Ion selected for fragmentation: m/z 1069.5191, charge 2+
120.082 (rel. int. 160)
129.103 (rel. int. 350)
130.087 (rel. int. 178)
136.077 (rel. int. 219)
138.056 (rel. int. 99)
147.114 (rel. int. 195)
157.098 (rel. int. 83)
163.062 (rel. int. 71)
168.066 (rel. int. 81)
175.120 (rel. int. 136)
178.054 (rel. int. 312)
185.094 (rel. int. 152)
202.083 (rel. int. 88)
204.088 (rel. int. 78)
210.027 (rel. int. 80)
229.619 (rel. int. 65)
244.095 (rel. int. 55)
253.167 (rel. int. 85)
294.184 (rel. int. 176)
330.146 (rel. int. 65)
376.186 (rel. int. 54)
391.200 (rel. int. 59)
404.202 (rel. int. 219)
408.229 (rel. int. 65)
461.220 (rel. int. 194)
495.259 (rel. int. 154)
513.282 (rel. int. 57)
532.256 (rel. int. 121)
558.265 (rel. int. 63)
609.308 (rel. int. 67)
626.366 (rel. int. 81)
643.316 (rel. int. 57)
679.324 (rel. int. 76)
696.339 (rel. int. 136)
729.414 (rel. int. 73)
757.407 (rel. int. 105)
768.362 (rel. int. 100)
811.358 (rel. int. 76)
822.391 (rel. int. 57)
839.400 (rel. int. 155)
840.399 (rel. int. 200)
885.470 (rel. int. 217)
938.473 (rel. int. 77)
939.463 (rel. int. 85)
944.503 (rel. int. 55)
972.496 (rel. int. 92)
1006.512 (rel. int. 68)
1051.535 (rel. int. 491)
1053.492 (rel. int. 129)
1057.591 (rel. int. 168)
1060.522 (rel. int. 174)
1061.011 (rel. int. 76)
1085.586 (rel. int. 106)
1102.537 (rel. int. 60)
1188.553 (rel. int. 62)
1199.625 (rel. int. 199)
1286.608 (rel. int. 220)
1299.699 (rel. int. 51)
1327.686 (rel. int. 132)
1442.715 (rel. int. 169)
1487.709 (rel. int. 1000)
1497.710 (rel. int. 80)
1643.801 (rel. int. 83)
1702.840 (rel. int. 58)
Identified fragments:
- y1 +K, 147.11
- y2 +F, 294.18
- y3 +N, 408.23
- y4 +S, 495.26
- y5 +N, 609.31
- y6 +S, 696.34
- y7 +D, 811.36
- b4, 513.28
- b5 +L, 626.37
- b6 +M, 757.41
- b7 +Q, 885.47
- b8 +S, 972.50
- b9 +L, 1085.59
- b10 +N, 1199.63
- b11 +Q, 1327.69
- b12 +D, 1442.72
- b14 +SN, 1643.80
- b14++, 822.39
- y1-H2O, 129.10
- y1-NH3, 130.09
- y3-NH3, 391.20
- b2-NH3, 253.17
- a6, 729.41
- a8, 944.50
- a9, 1057.59
- a11, 1299.70
- prec-H2O++, 1060.52
- prec-NH3++, 1061.01
- Imm-F, 120.08
Best match: IRNELMQSLNQDSNSNFK
ID confidence: almost certain
Alternatives: none in contention
Elemental formula: C88H144N28O32S | Mass error: +0.7 ppm | Backbone bonds with an ion: 14 of 17 | Protein match: Thyroid receptor-interacting protein 11 (TRIP11, Q15643) | Position in protein: 623-640 | Organism: Homo sapiens | Precursor neutral mass: 2137.024 Da | Residues the ladder does not order: I1-E4

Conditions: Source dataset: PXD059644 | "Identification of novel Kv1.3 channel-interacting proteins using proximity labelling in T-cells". Sample organism: Homo sapiens. Recorded for this sample: strain: Jurkat clone E6-1; material: cells; medium: RPMI-1640 with 10% FBS. For digestion, trypsin was used. The spectra were recorded on Q Exactive. These are deconvoluted peaks, so an ion of higher charge, the precursor included, can appear at its 1+ m/z.